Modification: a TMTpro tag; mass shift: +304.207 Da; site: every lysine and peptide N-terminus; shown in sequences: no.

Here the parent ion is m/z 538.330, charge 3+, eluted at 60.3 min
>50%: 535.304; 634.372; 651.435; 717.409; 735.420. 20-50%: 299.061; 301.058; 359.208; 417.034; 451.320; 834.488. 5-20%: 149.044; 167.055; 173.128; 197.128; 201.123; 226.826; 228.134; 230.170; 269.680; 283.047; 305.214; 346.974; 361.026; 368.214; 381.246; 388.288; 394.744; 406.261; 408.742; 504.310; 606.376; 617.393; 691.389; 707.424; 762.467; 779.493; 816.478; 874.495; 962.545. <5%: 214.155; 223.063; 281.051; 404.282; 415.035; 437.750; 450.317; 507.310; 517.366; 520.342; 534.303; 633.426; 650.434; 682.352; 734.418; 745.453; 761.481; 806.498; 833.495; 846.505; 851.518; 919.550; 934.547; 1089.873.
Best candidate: TEVTVQLSK, firm, 99%
Molecular formula: C59[13C]14H127N13[15N]4O22 | Theoretical neutral mass: 1611.9693 Da | Intensity explained: 65% | Backbone bonds with an ion: 8 of 8 | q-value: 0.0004 | Neutral mass: 1611.968 Da | Stretches of unproven order: none
Fragment annotation: 451.320 is y1, 269.680 is y2++, 651.435 is y3, 779.493 is y4, 406.261 is b1, 535.304 is b2, 634.372 is b3, 735.420 is b4, 834.488 is b5, 962.545 is b6, 520.342 is y2-H2O, 633.426 is y3-H2O, 761.481 is y4-H2O, 762.467 is y4-NH3, 381.246 is y4-H2O++, 717.409 is b4-H2O, 816.478 is b5-H2O, 507.310 is a2, 606.376 is a3, 707.424 is a4, 806.498 is a5, 934.547 is a6, 173.128 is VT-CO internal, 201.123 is VT internal, 228.134 is VQ internal, 305.214 is cleaved tag

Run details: Proteolysis was carried out with trypsin. Note that the instrument was Orbitrap Fusion Lumos.